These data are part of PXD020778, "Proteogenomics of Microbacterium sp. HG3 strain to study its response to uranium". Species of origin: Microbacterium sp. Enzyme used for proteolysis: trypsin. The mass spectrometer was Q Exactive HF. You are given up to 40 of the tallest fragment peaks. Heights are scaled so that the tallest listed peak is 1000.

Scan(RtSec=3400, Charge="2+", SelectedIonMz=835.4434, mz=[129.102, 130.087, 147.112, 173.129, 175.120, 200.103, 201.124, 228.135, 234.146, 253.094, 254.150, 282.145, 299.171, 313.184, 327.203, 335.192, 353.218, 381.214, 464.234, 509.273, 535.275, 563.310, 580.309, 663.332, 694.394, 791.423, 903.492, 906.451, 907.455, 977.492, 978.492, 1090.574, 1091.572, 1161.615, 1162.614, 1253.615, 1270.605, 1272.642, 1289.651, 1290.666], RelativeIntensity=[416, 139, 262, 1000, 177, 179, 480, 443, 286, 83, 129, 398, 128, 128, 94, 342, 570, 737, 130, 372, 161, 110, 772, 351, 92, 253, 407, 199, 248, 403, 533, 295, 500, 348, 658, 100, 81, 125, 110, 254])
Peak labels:
- 129.10: y(1)-H2O
- 130.09: y(1)-NH3
- 147.11: y(1)
- 200.10: int(QA)
- 228.14: int(VQ)
- 234.15: y(2)
- 254.15: a(3)
- 282.15: b(3)
- 299.17: int(VQA)
- 327.20: int(VVQ)
- 335.19: y(3)
- 353.22: a(4)
- 381.21: b(4)
- 464.23: y(4)
- 509.27: b(5)
- 535.28: y(5)
- 580.31: b(6)
- 663.33: y(7)
- 791.42: y(8)
- 906.45: y(9)
- 977.49: y(10)
- 1090.57: y(11)
- 1161.62: y(12)
- 1272.64: y(13)-NH3
Plausible peptides:
1) (pyro)-QAVVQALADKGAAETSK, probability 0.99
Modified residues: cyclisation to pyroglutamate on the N-terminus | Formula: C71H120N20O26 | Theoretical neutral mass: 1668.8683 Da | Matched intensity: 60% | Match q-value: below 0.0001 | Observed mass: 1668.872 Da